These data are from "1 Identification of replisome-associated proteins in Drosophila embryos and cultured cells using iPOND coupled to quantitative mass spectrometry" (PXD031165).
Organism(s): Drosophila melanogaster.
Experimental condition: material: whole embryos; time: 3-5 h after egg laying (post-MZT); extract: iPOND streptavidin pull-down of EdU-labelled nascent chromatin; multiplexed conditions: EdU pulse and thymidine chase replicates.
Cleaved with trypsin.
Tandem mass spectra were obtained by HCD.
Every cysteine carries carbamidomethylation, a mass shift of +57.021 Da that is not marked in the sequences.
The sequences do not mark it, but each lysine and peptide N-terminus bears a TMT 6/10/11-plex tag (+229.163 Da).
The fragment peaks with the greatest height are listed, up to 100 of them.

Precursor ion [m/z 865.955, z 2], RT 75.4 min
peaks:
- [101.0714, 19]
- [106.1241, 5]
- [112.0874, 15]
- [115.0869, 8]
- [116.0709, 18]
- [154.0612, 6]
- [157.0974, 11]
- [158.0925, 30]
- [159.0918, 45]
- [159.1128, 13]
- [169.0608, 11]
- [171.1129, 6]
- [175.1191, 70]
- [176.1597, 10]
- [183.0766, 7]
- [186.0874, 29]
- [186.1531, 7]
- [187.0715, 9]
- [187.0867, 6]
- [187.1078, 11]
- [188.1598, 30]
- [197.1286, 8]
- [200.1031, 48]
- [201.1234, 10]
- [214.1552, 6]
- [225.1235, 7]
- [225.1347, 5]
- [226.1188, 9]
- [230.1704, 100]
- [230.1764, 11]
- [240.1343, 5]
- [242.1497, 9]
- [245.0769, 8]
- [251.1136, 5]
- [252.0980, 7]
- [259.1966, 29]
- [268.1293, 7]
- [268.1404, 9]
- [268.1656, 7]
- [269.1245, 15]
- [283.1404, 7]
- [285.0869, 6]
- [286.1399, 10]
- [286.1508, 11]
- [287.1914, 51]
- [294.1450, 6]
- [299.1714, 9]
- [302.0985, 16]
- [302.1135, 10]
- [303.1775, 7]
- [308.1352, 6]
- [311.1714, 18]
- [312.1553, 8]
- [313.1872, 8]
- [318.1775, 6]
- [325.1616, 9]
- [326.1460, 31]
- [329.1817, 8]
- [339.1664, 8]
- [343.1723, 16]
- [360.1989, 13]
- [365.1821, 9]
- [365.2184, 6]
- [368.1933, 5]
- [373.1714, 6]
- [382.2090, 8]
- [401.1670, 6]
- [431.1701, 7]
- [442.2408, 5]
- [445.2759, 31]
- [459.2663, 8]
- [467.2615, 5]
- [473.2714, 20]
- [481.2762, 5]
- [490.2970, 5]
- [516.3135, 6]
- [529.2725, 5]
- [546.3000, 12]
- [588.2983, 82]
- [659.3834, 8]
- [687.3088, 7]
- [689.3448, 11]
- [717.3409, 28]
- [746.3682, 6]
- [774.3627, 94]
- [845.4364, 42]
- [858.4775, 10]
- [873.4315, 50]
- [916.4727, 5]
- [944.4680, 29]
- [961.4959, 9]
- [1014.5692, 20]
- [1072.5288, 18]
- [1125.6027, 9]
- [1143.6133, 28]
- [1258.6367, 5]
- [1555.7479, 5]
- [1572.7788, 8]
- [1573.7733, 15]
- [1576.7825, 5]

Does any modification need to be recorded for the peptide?
Nope.

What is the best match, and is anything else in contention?
1) GWDEGVAQLSVGQR	near certain

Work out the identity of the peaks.
230.1704,tag ion
774.3627,b5+
588.2983,b3+
175.1191,y1+
287.1914,b1+
873.4315,b6+
200.1031,int. AQ
159.0918,W immonium
845.4364,a6+
445.2759,a2+
158.0925,y1-NH3+
186.0874,int. GQ
259.1966,a1+
944.4680,b7+
717.3409,b4+
1143.6133,y11+
473.2714,b2+
1014.5692,y10+
101.0714,Q immonium
311.1714,int. QLS-H2O
1072.5288,b8+
302.0985,int. DEG
343.1723,y3-NH3+
112.0874,R-NH3 immonium
360.1989,y3+
159.1128,int. SV-CO
546.3000,y5+
169.0608,int. EG-H2O
286.1508,y2-NH3+
187.1078,int. SV
157.0974,int. GV
689.3448,a4+
302.1135,int. WD
858.4775,y8+
201.1234,int. LS
286.1399,int. EGV
1125.6027,y11-H2O+
242.1497,int. QL
187.0715,int. EG
299.1714,int. VAQ
459.2663,y4+
313.1872,int. AQL
245.0769,int. DE
329.1817,int. QLS
659.3834,y6+
303.1775,y2+
268.1293,int. EGV-H2O
401.1670,int. DEGV
746.3682,a5+
214.1552,int. QL-CO
171.1129,int. VA
1258.6367,y12+
442.2408,y4-NH3+
916.4727,a7+
529.2725,y5-NH3+